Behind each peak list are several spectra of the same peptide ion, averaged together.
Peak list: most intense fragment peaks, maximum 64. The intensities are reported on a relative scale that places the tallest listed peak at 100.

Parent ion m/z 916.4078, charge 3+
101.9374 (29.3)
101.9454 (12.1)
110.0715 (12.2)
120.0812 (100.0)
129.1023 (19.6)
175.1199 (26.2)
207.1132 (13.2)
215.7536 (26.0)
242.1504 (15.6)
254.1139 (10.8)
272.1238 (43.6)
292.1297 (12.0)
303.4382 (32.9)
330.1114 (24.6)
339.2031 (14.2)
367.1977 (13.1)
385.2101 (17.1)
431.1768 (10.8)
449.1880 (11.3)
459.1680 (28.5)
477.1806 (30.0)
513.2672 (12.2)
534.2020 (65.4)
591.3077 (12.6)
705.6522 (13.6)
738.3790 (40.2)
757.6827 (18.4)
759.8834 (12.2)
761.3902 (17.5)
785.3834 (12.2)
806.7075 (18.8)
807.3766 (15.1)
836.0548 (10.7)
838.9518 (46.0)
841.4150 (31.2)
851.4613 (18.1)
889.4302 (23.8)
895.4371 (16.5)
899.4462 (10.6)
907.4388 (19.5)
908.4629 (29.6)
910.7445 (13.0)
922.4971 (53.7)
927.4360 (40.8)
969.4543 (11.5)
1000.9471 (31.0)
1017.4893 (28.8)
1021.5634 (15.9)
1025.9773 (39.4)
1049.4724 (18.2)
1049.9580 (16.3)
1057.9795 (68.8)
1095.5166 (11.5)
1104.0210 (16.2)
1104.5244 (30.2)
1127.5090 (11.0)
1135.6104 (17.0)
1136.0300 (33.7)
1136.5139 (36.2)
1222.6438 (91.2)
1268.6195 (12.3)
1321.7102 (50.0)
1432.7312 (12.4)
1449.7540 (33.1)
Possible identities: {"C[Pyro-carbamidomethyl]VSFGVNM[Oxidation]GDYHLNHQQGETWLR": "firm"}
PTMs: cyclised carbamidomethylation on C1 and oxidation on M8; Calculated mass: 2746.2017 Da; Intensity explained: 46%; Backbone bonds with an ion: 11 of 22; Source protein: UDP-N-acetylmuramoylalanine--D-glutamate ligase (murD, P14900); Position in protein: 228-250; Order not shown by the fragments: C1-S3, G9-D10, H12-L13, N14-Q17, G18-L22
Explained peaks:
175.1199,y1 +R
761.3902,y6
1268.6195,y10
759.8834,y12²⁺ +HL
841.4150,y13²⁺ +Y
927.4360,y15²⁺ +GD
1000.9471,y16²⁺ +M[Oxidation]
1057.9795,y17²⁺ +N
1136.0300,y19²⁺ +GV
806.7075,y20³⁺ +F
330.1114,b3 +C[Pyro-carbamidomethyl]VS
477.1806,b4 +F
534.2020,b5 +G
1025.9773,y17-CH4SO²⁺
1049.4724,y17-NH3²⁺
1104.0210,y19-CH4SO²⁺
1127.5090,y19-NH3²⁺
459.1680,b4-H2O
449.1880,a4
910.7445,parent-NH3³⁺
292.1297,int(SFG)
110.0715,imm. H
120.0812,imm. F
1049.9580,y17-NH3²⁺+i
1104.5244,y19-CH4SO²⁺+i
1136.5139,y19²⁺+i

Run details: Sampled organism(s): Escherichia coli. Ion dissociation was performed by HCD.